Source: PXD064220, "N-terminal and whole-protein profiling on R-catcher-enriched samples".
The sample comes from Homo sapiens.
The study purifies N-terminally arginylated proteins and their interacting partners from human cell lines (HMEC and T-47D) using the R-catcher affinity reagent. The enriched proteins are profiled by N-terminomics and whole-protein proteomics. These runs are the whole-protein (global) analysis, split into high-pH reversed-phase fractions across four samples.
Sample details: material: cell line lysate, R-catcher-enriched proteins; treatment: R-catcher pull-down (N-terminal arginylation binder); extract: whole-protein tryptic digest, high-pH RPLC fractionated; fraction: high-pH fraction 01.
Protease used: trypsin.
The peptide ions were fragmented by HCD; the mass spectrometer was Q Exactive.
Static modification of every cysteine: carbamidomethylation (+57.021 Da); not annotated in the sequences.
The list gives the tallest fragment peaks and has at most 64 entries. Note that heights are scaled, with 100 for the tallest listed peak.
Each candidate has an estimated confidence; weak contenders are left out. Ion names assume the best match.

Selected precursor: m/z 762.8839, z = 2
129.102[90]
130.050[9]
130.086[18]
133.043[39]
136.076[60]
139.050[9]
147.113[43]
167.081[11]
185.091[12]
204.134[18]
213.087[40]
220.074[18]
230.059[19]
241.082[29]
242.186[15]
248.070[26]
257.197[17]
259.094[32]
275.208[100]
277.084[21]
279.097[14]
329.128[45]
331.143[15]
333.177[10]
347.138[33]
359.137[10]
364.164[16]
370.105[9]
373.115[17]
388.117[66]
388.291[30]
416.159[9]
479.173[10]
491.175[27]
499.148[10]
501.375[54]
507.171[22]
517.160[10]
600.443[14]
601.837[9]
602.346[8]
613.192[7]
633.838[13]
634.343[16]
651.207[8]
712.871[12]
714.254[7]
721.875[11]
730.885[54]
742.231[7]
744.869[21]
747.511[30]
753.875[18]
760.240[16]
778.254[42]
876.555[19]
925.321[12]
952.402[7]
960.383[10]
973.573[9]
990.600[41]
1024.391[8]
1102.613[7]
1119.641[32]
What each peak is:
- y1, 147.11
- y2, 275.21
- y3, 388.29
- y4, 501.38
- y5, 600.44
- y6, 747.51
- y7, 876.56
- y8, 990.60
- y9, 1119.64
- y10++, 633.84
- b1, 130.05
- b2, 259.09
- b6, 778.25
- b7, 925.32
- b8, 1024.39
- y1-H2O, 129.10
- y1-NH3, 130.09
- y2-H2O, 257.20
- y8-NH3, 973.57
- y9-NH3, 1102.61
- b2-H2O, 241.08
- b3-H2O, 388.12
- b4-H2O, 517.16
- b6-CH4SO, 714.25
- b6-H2O, 760.24
- precursor-CH4SO++, 730.89
- precursor-H2O++, 753.88
- IK internal, 242.19
- EM[Oxidation] internal, 277.08
- y10++ 13C, 634.34
Call: [Formyl]-TEM[Oxidation]ENEFVLIKK 75%; or T[Formyl]EM[Oxidation]ENEFVLIKK 15%
Localization is not certain.
Protein: Keratin, type II cytoskeletal 8 (KRT8, P05787); Location: 187-198